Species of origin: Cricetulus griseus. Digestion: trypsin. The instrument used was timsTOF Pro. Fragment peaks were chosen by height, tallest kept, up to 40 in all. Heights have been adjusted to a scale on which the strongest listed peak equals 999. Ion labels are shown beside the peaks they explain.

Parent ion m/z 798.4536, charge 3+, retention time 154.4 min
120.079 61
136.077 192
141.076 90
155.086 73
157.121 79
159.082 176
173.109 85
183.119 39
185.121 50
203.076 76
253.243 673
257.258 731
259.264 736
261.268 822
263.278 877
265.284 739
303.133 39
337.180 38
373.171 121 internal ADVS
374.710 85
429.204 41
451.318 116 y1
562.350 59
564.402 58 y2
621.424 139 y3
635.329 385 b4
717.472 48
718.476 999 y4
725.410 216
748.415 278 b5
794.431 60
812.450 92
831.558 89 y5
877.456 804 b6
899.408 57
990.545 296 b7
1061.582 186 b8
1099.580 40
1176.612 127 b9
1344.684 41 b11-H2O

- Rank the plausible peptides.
  [TMTpro]-SDGALELADVSAELPGLK[TMTpro] (0.99)

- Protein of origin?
  tRNA (cytosine(34)-C(5))-methyltransferase (Nsun2, A0A8C2LF44), residues 337 to 354 (other genes whose proteins hold it: 1).

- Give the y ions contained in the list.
  y1, y2, y3, y4 and y5.